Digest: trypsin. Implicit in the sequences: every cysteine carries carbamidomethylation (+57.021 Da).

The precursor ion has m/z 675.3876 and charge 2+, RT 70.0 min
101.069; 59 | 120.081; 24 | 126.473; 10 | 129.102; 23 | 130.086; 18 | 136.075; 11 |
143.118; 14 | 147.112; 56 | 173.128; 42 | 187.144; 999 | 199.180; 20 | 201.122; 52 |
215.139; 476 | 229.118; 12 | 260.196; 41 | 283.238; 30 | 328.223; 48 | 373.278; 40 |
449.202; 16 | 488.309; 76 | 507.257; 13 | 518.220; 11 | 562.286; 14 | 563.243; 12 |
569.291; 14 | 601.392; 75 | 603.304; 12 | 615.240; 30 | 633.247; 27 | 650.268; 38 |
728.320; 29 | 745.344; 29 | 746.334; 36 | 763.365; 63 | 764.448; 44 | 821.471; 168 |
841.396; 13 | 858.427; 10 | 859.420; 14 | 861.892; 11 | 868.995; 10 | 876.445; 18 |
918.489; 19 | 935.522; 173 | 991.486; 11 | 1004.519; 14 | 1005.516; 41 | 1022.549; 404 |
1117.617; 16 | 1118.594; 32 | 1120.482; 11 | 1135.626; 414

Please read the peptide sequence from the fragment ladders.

The precursor's neutral mass is 1348.761 Da, given m/z 675.3876 and charge 2+.

The y series goes from the C-terminus, and its starting value is water plus a proton (19.018):
y1 147.112: +128.094 = K
y2 260.196: +113.084 = L/I
y3 373.278: +113.082 = L/I
y4 488.309: +115.031 = D
y5 601.392: +113.083 = L/I
y6 764.448: +163.056 = Y
y7 821.471: +57.023 = G
y8 935.522: +114.051 = N
y9 1022.549: +87.027 = S
y10 1135.626: +113.077 = L/I
Subtracting the last y ion from MH+: 214.14 = maybe L/I + T; order not shown

b series from the N-terminal end, starting value H+ (1.007):
b2 215.139: +214.132 = maybe L/I + T; order not shown
b3 328.223: +113.084 = L/I

Result: {214.132}LSNGYLDLLK, incomplete where a mass is shown. Any L could be I.

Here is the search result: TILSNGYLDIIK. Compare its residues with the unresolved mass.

TI weighs 214.132, for the gap of 214.132.
The whole peptide comes to 1348.760 Da, against 1348.761 measured.

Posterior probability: 99%
Labelled peaks: 129.102 is y1-H2O, 130.086 is y1-NH3, 136.075 is imm Y, 147.112 is y1, 173.128 is internal-LS-CO, 187.144 is a2, 201.122 is internal-LS, 215.139 is b2, 229.118 is internal-LD, 260.196 is y2, 328.223 is b3, 373.278 is y3, 449.202 is internal-GYLD, 488.309 is y4, 569.291 is b6-NH3, 601.392 is y5, 764.448 is y6, 821.471 is y7, 918.489 is y8-NH3, 935.522 is y8, 1005.516 is y9-NH3, 1022.549 is y9, 1117.617 is y10-H2O, 1118.594 is y10-NH3, 1135.626 is y10